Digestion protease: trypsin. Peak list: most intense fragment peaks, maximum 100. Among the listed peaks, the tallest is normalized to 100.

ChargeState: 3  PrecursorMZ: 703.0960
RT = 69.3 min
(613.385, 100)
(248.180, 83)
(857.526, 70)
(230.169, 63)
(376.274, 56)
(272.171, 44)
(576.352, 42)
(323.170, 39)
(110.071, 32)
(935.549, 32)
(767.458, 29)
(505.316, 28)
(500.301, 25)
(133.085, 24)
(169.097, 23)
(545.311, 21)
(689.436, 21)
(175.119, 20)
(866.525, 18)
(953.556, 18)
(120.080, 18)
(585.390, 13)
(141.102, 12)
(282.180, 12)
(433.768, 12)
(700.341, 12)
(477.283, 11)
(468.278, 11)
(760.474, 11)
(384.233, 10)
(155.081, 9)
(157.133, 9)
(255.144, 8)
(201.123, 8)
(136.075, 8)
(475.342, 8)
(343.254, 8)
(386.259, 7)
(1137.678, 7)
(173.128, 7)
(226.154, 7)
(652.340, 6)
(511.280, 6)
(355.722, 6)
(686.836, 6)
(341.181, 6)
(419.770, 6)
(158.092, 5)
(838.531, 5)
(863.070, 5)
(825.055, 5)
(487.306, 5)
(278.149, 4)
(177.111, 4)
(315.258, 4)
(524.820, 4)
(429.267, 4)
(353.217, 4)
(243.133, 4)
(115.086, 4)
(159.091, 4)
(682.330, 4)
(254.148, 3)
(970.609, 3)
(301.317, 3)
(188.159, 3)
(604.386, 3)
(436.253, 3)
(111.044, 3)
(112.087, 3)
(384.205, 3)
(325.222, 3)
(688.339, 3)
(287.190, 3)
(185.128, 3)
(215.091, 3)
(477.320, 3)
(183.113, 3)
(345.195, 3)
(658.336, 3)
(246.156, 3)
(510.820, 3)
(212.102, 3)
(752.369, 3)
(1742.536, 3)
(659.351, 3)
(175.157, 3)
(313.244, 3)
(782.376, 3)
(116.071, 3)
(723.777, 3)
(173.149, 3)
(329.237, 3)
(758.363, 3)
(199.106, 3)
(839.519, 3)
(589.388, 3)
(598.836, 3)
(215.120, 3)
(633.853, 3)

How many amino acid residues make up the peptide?
17 residues long.

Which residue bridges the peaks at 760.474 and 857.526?
The two peaks differ by 97.052; this matches proline (P), residue mass 97.053.

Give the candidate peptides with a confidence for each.
1. [TMT6plex]-GVNLPGVSIALPALAEK[TMT6plex] (good, 90%)

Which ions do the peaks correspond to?
- y1, 376.274
- y2, 505.316
- y3, 576.352
- y4, 689.436
- y5, 760.474
- y6, 857.526
- y6^2, 429.267
- y7, 970.609
- b1, 287.190
- b2, 386.259
- b3, 500.301
- b4, 613.385
- b6, 767.458
- b7, 866.525
- b8, 953.556
- b10, 1137.678
- y2-H2O, 487.306
- y6-H2O, 839.519
- b8-H2O, 935.549
- a4, 585.390
- a7, 838.531
- PGV internal, 254.148
- ALP internal, 282.180
- PGVS internal, 341.181
- ALPA internal, 353.217
- whole tag, 230.169

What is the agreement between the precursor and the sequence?
We calculate m/z 703.1012, so the error is -7.4 ppm.

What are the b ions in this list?
b1, b2, b3, b4, b6, b7, b8 and b10.

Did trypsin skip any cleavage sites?
None.